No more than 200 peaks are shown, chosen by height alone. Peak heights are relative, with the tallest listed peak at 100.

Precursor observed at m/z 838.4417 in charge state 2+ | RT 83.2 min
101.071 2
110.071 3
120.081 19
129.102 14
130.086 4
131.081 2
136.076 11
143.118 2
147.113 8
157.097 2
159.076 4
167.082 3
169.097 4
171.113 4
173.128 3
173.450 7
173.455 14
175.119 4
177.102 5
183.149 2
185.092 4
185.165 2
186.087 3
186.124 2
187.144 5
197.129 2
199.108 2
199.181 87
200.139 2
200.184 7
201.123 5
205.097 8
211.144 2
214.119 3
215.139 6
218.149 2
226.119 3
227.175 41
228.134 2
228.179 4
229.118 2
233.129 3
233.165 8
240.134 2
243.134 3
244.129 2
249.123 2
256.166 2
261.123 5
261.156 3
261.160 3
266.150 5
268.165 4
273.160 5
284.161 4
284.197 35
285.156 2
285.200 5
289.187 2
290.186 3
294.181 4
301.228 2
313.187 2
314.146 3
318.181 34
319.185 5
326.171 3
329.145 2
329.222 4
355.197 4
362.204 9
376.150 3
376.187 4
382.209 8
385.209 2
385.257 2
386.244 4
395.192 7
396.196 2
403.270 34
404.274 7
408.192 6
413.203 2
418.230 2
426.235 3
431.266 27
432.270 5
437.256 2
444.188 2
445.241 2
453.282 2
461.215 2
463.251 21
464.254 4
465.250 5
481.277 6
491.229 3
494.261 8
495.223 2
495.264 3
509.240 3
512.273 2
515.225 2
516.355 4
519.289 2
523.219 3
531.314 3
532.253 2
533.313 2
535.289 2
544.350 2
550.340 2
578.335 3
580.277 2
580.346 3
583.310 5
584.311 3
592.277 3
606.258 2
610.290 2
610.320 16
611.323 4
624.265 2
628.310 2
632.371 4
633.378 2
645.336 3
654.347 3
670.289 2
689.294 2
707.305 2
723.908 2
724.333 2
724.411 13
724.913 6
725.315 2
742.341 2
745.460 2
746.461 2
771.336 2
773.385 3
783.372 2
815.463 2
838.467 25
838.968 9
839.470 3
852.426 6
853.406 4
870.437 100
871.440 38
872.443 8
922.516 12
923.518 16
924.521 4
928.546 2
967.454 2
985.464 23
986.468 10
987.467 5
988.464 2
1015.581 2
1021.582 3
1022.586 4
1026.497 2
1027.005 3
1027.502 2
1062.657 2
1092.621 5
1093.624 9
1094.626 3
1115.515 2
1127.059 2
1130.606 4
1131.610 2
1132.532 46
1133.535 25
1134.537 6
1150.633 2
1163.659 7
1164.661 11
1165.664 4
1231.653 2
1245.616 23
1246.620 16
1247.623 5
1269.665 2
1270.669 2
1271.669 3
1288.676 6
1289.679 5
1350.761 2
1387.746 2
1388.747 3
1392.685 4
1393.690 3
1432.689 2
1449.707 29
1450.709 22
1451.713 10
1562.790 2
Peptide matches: {"IIGFIFDPYFTTNK": "99%"}
PTMs: none
Molecular formula: C83H118N16O21
Calculated mass: 1674.8657 Da
Mass error: +1.8 ppm
Bonds covered: 13 of 13
Protein match: histidine kinase (SMUL_0783, A0AA86AJX1)
Protein's organism: Sulfurospirillum multivorans
Observed mass: 1674.869 Da
Stretches of unproven order: none
Explained peaks: {"120.081": "imm. F", "129.102": "y1-H2O", "130.086": "y1-NH3", "136.076": "imm. Y", "143.118": "int. IG-CO", "147.113": "y1", "171.113": "int. IG", "177.102": "int. GF-CO", "199.181": "a2", "200.184": "a2 iso1", "205.097": "int. GF", "227.175": "b2", "228.179": "b2 iso1", "233.129": "int. PY-CO", "233.165": "int. FI-CO", "244.129": "y2-NH3", "249.123": "int. FT", "261.123": "int. PY", "261.156": "y2", "261.160": "int. FI", "284.197": "b3", "285.200": "b3 iso1", "318.181": "int. IGF", "319.185": "int. IGF iso1", "362.204": "y3", "376.150": "int. DPY", "376.187": "int. IFD", "403.270": "a4", "404.274": "a4 iso1", "408.192": "int. PYF", "431.266": "b4", "432.270": "b4 iso1", "445.241": "y4-H2O", "463.251": "y4", "464.254": "y4 iso1", "465.250": "int. GFIF", "509.240": "int. PYFT", "516.355": "a5", "523.219": "int. FDPY", "544.350": "b5", "610.290": "int. PYFTT", "610.320": "y5", "611.323": "y5 iso1", "724.333": "int. PYFTTN", "773.385": "y6", "852.426": "y7-H2O", "853.406": "y7-NH3", "870.437": "y7", "871.440": "y7 iso1", "872.443": "y7 iso2", "967.454": "y8-H2O", "985.464": "y8", "986.468": "y8 iso1", "987.467": "y8 iso2", "988.464": "y8 iso3", "1115.515": "y9-NH3", "1132.532": "y9", "1133.535": "y9 iso1", "1134.537": "y9 iso2", "1245.616": "y10", "1246.620": "y10 iso1", "1247.623": "y10 iso2", "1392.685": "y11", "1393.690": "y11 iso1", "1432.689": "y12-NH3", "1449.707": "y12", "1450.709": "y12 iso1", "1451.713": "y12 iso2", "1562.790": "y13"}
Probable co-eluting peptide: ANQFAIPAVNVVGTNSINAVLEAAK [z=3] - b2 186.087, y2 218.149, y3 289.187, b3 314.146, y4 418.230, b4 461.215, y5 531.314, b5 532.253, b6 645.336, y8 815.463, y9 928.546, y10 1015.581

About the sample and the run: Species in the dataset: Sulfurospirillum multivorans and Sulfurospirillum cavolei NBRC 109482. Conditions of this sample: material: cells; extract: crude extract, short SDS gel cleanup. For digestion, trypsin was used. Setup: Orbitrap Fusion, HCD.